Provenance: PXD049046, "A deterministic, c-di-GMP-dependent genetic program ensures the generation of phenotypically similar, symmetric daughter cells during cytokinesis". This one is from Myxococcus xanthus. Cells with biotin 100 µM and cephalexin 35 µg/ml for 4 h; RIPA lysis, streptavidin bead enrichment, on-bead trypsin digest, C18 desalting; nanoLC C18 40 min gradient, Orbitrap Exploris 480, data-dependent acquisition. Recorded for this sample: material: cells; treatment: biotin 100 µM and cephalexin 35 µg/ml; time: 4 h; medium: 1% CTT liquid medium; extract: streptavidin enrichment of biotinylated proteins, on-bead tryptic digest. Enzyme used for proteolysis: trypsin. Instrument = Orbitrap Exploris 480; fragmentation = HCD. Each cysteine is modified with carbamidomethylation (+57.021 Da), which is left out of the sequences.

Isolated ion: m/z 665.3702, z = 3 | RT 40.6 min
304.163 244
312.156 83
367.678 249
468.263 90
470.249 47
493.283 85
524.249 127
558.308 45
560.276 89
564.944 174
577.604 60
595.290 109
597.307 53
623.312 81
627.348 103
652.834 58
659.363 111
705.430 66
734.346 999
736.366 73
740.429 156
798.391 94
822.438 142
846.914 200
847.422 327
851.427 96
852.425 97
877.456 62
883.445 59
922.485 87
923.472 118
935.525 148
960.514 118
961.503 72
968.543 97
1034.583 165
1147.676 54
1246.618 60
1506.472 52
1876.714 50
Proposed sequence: ELSPQGPIIVLLPFADER 0.90
Molecular formula: C92H148N22O27 | Calculated monoisotopic mass: 1993.0884 Da | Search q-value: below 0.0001 | Source protein: Response regulator (MXAN_4260, Q1D4I8) | Organism: Myxococcus xanthus | Neutral mass: 1993.089 Da
What each peak is:
304.163 244 y2
312.156 83 b3-H2O
367.678 249 y6++
468.263 90 unassigned
470.249 47 unassigned
493.283 85 unassigned
524.249 127 unassigned
558.308 45 unassigned
560.276 89 unassigned
564.944 174 unassigned
577.604 60 unassigned
595.290 109 unassigned
597.307 53 unassigned
623.312 81 unassigned
627.348 103 unassigned
652.834 58 unassigned
659.363 111 precursor-H2O+++
705.430 66 unassigned
734.346 999 y6
736.366 73 unassigned
740.429 156 unassigned
798.391 94 unassigned
822.438 142 b8
846.914 200 unassigned
847.422 327 y7
851.427 96 unassigned
852.425 97 unassigned
877.456 62 unassigned
883.445 59 unassigned
922.485 87 unassigned
923.472 118 unassigned
935.525 148 b9
960.514 118 y8
961.503 72 unassigned
968.543 97 unassigned
1034.583 165 b10
1147.676 54 b11
1246.618 60 unassigned
1506.472 52 unassigned
1876.714 50 unassigned